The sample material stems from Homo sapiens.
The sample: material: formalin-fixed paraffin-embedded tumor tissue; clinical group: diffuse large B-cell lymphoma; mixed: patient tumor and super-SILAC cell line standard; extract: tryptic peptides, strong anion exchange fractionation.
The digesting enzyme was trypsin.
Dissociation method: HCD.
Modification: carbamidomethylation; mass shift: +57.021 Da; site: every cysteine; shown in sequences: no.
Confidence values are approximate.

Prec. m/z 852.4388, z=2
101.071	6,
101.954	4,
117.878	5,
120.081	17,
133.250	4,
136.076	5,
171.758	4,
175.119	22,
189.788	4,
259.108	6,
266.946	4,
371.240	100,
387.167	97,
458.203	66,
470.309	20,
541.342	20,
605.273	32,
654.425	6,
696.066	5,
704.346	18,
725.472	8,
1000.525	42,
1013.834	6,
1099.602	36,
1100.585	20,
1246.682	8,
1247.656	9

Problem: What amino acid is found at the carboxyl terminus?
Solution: Arginine, written R.

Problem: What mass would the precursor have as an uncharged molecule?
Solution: 1702.863 Da, the result of (m/z minus 1.00728) times 2.

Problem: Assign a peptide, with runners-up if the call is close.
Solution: [Gln->pyro-Glu]-QFQAFVCDALAVPVR
Posterior probability: 99%

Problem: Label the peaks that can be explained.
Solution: y1 at 175.119; y3 at 371.240; y4 at 470.309; y5 at 541.342; y6 at 654.425; y7 at 725.472; y9 at 1000.525; y10 at 1099.602; b2 at 259.108; b3 at 387.167; b4 at 458.203; b5 at 605.273; b6 at 704.346; immonium Q at 101.071; immonium F at 120.081

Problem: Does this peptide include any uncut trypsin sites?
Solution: Count: 0.